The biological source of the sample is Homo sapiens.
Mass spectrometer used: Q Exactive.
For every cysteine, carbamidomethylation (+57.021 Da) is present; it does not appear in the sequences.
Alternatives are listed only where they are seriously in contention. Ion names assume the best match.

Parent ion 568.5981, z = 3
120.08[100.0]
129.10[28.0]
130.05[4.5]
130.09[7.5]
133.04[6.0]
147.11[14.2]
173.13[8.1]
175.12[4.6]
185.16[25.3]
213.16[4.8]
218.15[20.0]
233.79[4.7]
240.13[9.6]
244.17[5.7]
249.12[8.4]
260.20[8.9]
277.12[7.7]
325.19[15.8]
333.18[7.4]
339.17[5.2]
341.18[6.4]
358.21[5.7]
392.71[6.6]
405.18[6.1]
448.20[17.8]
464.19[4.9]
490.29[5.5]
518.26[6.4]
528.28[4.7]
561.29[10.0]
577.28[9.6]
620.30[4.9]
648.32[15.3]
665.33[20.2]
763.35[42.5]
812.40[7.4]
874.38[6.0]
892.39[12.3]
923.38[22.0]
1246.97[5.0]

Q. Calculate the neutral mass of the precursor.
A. The expression (m/z − 1.00728) × 3 evaluates to 1702.772 Da.

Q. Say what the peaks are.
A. 120.08 -> immonium F, 763.35 -> y7+, 129.10 -> y1-H2O+, 665.33 -> b5+, 218.15 -> y2+, 448.20 -> y4+, 648.32 -> y6+, 147.11 -> y1+, 892.39 -> y8+, 561.29 -> y5+, 249.12 -> internal FE-CO, 277.12 -> internal FE, 130.09 -> y1-NH3+, 333.18 -> y3+, 812.40 -> b6+, 341.18 -> b3-CH4SO+, 518.26 -> b4+, 405.18 -> b3+, 874.38 -> y8-H2O+

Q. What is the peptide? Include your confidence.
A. M(ox)KELFFEDSIDDAK [99%]

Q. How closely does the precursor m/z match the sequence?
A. Calc. m/z 568.5993, error -2.1 ppm.

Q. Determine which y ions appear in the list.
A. y1, y2, y3, y4, y5, y6, y7 and y8.

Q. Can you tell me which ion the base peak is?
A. Peak m/z 120.08 -> immonium F: the immonium ion of phenylalanine.

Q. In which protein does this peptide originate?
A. CCR4-NOT transcription complex subunit 8 (CNOT8, Q9UFF9), residues 241 to 254.